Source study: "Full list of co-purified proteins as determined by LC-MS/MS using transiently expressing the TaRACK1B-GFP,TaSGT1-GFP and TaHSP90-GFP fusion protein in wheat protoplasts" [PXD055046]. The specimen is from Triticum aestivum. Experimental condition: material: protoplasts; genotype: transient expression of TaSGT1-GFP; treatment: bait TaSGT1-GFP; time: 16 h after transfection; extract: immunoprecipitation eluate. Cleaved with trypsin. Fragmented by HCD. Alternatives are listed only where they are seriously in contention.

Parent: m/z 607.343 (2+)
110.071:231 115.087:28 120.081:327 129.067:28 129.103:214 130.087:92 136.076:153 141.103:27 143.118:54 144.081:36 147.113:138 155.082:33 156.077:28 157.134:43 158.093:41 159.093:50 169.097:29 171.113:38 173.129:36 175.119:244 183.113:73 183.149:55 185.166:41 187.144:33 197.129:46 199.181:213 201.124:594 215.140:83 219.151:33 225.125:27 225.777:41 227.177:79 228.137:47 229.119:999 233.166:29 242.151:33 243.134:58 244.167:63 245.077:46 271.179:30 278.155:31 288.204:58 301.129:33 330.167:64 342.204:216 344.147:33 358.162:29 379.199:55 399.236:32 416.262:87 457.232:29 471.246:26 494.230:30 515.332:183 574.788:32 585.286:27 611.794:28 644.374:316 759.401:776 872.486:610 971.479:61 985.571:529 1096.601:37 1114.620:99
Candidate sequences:
1. VELLDEVQIR - 99%
Elemental formula: C53H92N14O18 | Backbone bonds with an ion: 9 of 9 | Order not shown by the fragments: none
Identified fragments:
mz,ion
229.119,b2
759.401,y6
872.486,y7
201.124,a2
985.571,y8
644.374,y5
175.119,y1
342.204,b3
199.181,internal LL-28
515.332,y4
1114.620,y9
416.262,y3
215.140,internal EL-28
227.177,internal LL
243.134,internal EL
288.204,y2
245.077,internal DE
158.093,y1-17
1096.601,y9-18
344.147,internal DEV
242.151,internal QI
399.236,y3-17
271.179,y2-17
358.162,internal LDE
457.232,internal LDEV
225.125,internal EL-18
471.246,internal ELLD